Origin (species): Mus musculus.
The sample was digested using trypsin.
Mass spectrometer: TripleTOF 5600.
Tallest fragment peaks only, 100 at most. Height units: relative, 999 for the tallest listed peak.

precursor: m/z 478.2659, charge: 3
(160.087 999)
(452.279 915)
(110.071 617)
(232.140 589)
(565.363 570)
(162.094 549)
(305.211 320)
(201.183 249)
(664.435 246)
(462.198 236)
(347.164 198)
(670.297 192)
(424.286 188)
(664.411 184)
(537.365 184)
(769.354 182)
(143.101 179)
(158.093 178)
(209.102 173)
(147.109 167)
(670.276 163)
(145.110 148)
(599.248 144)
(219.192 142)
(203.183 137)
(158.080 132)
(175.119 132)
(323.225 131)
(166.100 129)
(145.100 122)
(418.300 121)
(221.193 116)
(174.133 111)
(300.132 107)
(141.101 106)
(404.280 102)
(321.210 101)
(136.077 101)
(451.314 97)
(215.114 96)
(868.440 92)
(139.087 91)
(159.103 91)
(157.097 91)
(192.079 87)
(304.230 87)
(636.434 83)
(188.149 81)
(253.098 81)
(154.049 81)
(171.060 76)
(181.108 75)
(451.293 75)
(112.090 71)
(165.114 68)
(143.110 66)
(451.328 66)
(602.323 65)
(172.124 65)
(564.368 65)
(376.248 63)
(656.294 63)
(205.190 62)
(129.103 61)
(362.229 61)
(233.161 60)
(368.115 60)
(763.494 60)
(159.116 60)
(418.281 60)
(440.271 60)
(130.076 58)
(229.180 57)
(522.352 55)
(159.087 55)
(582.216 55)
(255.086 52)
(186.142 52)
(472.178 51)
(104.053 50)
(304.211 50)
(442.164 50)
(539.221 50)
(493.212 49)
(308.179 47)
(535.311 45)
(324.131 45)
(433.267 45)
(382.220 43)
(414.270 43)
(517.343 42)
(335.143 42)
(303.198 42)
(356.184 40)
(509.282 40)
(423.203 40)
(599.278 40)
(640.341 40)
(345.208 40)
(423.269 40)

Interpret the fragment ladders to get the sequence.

With m/z 478.2659 and charge 3+, the precursor has a neutral mass of 1431.776 Da.

y fragments, read from the C-terminus, starting with one water and one proton (19.018):
y1 175.119: +156.101 = R
y2 232.140: +57.021 = G
y3 347.164: +115.024 = D
y4 462.198: +115.034 = D
y5 599.248: +137.050 = H
y6 670.297: +71.049 = A
y7 769.354: +99.057 = V
y8 868.440: +99.086 = V
Last y ion to MH+: 564.34 = maybe F + L/I, or L/I + M(+15.99), after taking off the terminal +304.21; order not shown

b series (read from the N-terminus; start 1.007, a proton):
b1 452.279: +451.272 = F with the terminal +304.21
b2 565.363: +113.084 = L/I
b3 664.435: +99.072 = V
b4 763.494: +99.059 = V

Matched peptide: (itraq8)-FLVVAHDDGR. Calculated mass: 1431.778 Da. The mass differences alone cannot distinguish L from I.

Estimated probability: 0.99
Assignments: 175.119 y1 | 232.140 y2 | 347.164 y3 | 462.198 y4 | 599.248 y5 | 300.132 y5^2 | 670.297 y6 | 769.354 y7 | 868.440 y8 | 452.279 b1 | 565.363 b2 | 664.435 b3 | 763.494 b4 | 158.093 y1-NH3 | 215.114 y2-NH3 | 582.216 y5-NH3 | 424.286 a1 | 537.365 a2 | 636.434 a3 | 324.131 int(AHD) | 110.071 immonium H | 305.211 tag ion